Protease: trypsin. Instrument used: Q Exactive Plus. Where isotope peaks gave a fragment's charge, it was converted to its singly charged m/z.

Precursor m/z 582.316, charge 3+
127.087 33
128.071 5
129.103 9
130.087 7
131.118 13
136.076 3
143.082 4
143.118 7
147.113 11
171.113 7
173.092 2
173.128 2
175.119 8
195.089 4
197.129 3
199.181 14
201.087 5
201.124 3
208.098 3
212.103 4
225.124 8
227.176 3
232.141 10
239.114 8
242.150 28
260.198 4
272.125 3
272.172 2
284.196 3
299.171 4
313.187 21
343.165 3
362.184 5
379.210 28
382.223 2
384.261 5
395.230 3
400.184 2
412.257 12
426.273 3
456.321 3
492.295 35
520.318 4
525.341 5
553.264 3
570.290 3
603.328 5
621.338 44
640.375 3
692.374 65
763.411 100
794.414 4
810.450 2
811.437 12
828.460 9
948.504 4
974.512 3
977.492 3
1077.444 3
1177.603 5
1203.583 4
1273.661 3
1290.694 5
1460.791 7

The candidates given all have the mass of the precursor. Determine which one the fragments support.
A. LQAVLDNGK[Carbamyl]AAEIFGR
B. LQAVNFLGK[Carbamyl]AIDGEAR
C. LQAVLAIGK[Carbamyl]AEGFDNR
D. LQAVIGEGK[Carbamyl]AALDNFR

Choice A (LQAVLDNGK[Carbamyl]AAEIFGR). Matched b and y ions: 12 for A, 4 for B, 5 for C and 5 for D.

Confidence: 90%
Annotated peaks:
143.082  int. AA
143.118  int. AV-CO
171.113  int. AV
173.092  int. AE-CO
175.119  y1+
201.087  int. AE
225.124  b2-NH3+
232.141  y2+
242.150  b2+
272.125  int. AAE
284.196  int. AVL
299.171  int. QAV
313.187  b3+
343.165  int. LDN
362.184  y3-NH3+
379.210  y3+
384.261  a4+
395.230  b4-NH3+
400.184  int. LDNG
412.257  b4+
492.295  y4+
525.341  b5+
603.328  y5-H2O+
621.338  y5+
692.374  y6+
763.411  y7+
811.437  b8+
974.512  y9-NH3+
1203.583  y11-NH3+